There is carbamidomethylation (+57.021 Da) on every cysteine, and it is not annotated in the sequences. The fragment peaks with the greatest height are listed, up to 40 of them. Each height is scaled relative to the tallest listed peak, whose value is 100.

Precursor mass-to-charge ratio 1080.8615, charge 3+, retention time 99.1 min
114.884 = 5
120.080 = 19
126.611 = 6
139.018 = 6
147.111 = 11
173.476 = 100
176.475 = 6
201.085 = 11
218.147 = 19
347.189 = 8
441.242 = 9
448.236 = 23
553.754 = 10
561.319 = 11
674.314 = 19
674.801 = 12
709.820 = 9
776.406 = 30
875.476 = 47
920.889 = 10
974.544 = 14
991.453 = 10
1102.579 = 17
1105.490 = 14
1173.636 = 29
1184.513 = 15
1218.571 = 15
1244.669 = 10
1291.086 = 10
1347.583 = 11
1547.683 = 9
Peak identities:
* 875.476 = y8
* 776.406 = y7
* 1173.636 = y11
* 448.236 = y4
* 674.314 = b7-17
* 218.147 = y2
* 120.080 = imm. F
* 974.544 = y9
* 561.319 = y5
* 147.111 = y1
* 201.085 = internal EA
* 1244.669 = y12
* 441.242 = b5
* 347.189 = y3
Candidates:
  VGVGQYSNNANLEAEFSTDAAQVVSQITEAK (90%)
Mods: none
Elemental formula: C138H218N38O52
Precursor mass error: +1.4 ppm
Measured neutral mass: 3239.563 Da

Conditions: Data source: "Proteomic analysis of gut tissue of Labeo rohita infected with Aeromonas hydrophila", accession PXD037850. The sample analysed here came from Labeo rohita. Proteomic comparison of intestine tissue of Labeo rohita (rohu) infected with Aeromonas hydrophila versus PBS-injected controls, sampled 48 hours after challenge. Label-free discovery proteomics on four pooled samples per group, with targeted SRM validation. Sample conditions: material: intestine tissue; treatment: vehicle (PBS injection); time: 48 hours post infection. Enzyme used for proteolysis: trypsin. Note that the data were acquired on Orbitrap Fusion with HCD fragmentation.